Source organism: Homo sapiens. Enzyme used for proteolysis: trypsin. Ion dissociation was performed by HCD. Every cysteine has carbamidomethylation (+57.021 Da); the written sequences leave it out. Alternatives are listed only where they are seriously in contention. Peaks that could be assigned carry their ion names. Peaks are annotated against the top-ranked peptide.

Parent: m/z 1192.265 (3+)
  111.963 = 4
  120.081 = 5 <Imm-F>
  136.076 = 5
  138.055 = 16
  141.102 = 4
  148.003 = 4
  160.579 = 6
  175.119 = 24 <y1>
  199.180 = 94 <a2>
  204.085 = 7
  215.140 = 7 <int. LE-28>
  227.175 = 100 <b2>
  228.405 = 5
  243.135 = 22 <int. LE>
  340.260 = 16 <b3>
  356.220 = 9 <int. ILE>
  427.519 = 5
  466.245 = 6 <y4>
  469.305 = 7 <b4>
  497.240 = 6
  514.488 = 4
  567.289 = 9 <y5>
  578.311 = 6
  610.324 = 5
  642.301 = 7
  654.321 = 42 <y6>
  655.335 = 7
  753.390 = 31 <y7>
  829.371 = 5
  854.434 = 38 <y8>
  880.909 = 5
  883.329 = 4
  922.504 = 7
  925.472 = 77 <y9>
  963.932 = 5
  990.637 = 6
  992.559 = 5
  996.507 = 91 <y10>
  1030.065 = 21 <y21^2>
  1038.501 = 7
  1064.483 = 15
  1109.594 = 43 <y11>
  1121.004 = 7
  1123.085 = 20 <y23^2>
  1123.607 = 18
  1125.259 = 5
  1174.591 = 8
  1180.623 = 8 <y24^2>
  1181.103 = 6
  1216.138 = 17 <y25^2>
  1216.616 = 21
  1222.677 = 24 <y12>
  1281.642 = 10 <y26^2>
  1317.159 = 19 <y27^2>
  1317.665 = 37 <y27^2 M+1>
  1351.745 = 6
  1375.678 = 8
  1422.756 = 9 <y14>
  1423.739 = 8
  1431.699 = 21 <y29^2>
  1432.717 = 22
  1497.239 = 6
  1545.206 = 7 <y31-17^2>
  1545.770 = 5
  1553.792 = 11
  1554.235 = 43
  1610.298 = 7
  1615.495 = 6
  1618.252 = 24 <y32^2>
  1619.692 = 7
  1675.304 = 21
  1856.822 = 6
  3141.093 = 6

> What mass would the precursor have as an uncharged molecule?
3573.773 Da, obtained as 3 × (m/z − 1.00728).

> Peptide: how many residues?
35 residues.

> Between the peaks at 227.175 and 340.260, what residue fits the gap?
The spacing comes out at 113.085. That corresponds to leucine or isoleucine (L/I), residue mass 113.084.

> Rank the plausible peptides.
1. IILEDENDAMADADRLAGPAAAELLAATVSTGFSR (0.99)

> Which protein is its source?
Protein MENT (MENT, Q9BUN1), residues 62 to 96.